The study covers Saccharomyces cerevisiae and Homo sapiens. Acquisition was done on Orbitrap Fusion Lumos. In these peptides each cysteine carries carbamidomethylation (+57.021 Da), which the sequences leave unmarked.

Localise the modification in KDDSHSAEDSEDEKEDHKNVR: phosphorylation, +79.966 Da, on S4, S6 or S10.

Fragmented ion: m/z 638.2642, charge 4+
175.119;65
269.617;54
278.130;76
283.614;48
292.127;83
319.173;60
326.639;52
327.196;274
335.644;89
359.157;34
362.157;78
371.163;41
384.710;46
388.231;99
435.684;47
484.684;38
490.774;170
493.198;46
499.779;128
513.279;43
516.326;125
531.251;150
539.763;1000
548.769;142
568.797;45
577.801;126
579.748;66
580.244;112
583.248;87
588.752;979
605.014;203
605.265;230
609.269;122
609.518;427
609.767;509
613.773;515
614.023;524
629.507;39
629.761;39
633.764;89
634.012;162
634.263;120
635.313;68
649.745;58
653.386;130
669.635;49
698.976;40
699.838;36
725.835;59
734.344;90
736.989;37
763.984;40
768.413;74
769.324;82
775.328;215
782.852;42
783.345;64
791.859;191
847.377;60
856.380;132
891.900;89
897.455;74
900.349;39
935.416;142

Fits S10, not S6: b6^2 at 335.644, b8^2 at 435.684 and b9^2 at 493.198. The evidence from b5^2 at 292.127, b6^2 at 335.644 and b5 at 583.248 fits S10 and not S4. The modified site is S10, giving KDDSHSAEDS[+79.9663]EDEKEDHKNVR.

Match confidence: secure, 99%
Fragment assignments: {"y1": 175.119, "b5-NH3^2": 283.614, "b5^2": 292.127, "b6-H2O^2": 326.639, "y5^2": 327.196, "b6^2": 335.644, "b3": 359.157, "b7-H2O^2": 362.157, "b7^2": 371.163, "y6^2": 384.710, "y3": 388.231, "b8^2": 435.684, "b9-NH3^2": 484.684, "b9^2": 493.198, "y8^2": 513.279, "y4": 516.326, "y9-H2O^2": 568.797, "y9^2": 577.801, "b5": 583.248, "prec-H3PO4^4": 613.773, "prec-H3PO4^4 M+1": 614.023, "prec-H2O^4": 633.764, "prec-NH3^4": 634.012, "prec-NH3^4 M+1": 634.263, "y10^2": 635.313, "b12-H3PO4^2": 649.745, "y5": 653.386, "y11^2": 699.838, "y12-H3PO4^2": 734.344, "y6": 768.413, "y13-H3PO4^2": 791.859, "y14-H3PO4^2": 856.380, "y15-H3PO4^2": 891.900, "y7": 897.455, "b16-H3PO4^2": 900.349, "y16-H3PO4^2": 935.416}